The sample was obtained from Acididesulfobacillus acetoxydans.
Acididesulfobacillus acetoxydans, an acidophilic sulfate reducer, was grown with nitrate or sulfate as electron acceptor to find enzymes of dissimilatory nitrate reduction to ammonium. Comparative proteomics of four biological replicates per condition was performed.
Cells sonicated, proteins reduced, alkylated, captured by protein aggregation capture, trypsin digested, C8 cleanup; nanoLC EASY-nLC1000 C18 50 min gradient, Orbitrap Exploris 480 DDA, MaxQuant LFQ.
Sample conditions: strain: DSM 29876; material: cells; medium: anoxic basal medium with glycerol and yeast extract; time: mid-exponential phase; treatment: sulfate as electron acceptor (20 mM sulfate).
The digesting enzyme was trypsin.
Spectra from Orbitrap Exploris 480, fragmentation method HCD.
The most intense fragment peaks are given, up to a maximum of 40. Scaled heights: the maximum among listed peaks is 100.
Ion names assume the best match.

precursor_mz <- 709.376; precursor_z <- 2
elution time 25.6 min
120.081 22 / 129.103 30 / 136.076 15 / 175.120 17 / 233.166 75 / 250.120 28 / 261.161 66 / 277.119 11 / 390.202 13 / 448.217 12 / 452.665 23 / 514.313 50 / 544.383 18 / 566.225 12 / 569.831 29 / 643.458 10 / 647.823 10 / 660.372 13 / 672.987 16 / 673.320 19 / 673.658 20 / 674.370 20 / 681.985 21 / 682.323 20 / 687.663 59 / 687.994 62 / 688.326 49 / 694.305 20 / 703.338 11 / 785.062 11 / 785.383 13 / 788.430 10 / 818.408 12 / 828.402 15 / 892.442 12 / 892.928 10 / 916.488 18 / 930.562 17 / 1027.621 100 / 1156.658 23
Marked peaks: {"y(1)+": 175.120, "y(4)+": 448.217, "y(6)+": 660.372, "y(7)+": 788.430, "y(8)+": 916.488}
First choice: ALGLM(ox)QQLVDASR
Confidence: 0.90
Elemental formula: C59H104N18O20S
Calculated mass: 1416.7395 Da
Backbone bonds with an ion: 5 of 12
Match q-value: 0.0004
Taxon: Acididesulfobacillus acetoxydans
Measured neutral mass: 1416.737 Da
Order taken from the database: A1-M5, L8-V9, D10-S12